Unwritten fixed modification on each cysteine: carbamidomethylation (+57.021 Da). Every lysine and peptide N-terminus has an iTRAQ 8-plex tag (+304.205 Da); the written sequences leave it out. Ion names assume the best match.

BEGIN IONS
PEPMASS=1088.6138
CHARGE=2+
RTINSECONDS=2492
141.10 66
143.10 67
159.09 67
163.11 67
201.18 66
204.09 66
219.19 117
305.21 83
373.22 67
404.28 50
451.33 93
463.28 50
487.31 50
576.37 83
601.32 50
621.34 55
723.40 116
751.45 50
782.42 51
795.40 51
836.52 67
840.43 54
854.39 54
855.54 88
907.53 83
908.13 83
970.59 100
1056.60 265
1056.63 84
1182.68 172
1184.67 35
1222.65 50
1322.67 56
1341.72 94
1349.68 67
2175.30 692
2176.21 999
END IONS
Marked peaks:
- y4, 487.31
- y8, 855.54
- b2 +GT, 463.28
- b3 +L, 576.37
- b4 +M(ox), 723.40
- b6 +IA, 907.53
- parent, 2176.21
- intact tag, 305.21
Rank 1: GTLM(ox)IASPDDLAAIQALR
Match probability: 90%
Mods: oxidation on M4
Elemental formula: C87[13C]7H162N25[15N]O30S
Error: +11.7 ppm
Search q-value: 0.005
Precursor neutral mass: 2175.213 Da
Order not shown by the fragments: G1-T2, I5-A6, S7-D10, L11-I14, Q15-R18

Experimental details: Sample species: Arachis hypogaea. Recorded for this sample: run type: fraction series; material: shell; extract: high-pH reversed-phase peptide fraction; itraq channels: mixed treatment conditions. Digestion enzyme: trypsin. Instrument for these spectra: TripleTOF 5600.